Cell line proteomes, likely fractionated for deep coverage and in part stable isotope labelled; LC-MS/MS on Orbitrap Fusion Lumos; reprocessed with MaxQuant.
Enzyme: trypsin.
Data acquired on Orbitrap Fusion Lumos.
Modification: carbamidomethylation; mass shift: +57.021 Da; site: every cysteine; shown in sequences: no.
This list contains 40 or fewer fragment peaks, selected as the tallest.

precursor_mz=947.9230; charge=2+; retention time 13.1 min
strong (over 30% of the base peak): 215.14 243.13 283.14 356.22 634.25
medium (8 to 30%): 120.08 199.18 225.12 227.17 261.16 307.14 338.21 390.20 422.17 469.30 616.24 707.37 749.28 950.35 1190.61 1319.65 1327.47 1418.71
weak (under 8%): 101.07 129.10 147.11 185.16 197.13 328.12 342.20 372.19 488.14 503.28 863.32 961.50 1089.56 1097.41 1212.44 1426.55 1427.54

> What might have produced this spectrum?
1. EIILVDDFSNDPDDCK, probability 99%

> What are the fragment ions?
120.08 imm F, 129.10 y1-H2O, 147.11 y1, 199.18 int II-CO, 215.14 a2, 225.12 b2-H2O, 227.17 int II, 243.13 b2, 307.14 y2, 328.12 int DPD, 338.21 b3-H2O, 356.22 b3, 422.17 y3, 469.30 b4, 488.14 int PDDC, 616.24 y5-H2O, 634.25 y5, 749.28 y6, 863.32 y7, 950.35 y8, 1097.41 y9, 1212.44 y10, 1327.47 y11, 1426.55 y12

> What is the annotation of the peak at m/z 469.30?
At m/z 469.30: b4, corresponding to the first 4 residues (EIIL), charge 1+.

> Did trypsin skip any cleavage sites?
No, none.

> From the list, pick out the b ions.
b2, b3 and b4.

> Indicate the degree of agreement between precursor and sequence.
+0.6 ppm, based on a calculated m/z of 947.9224.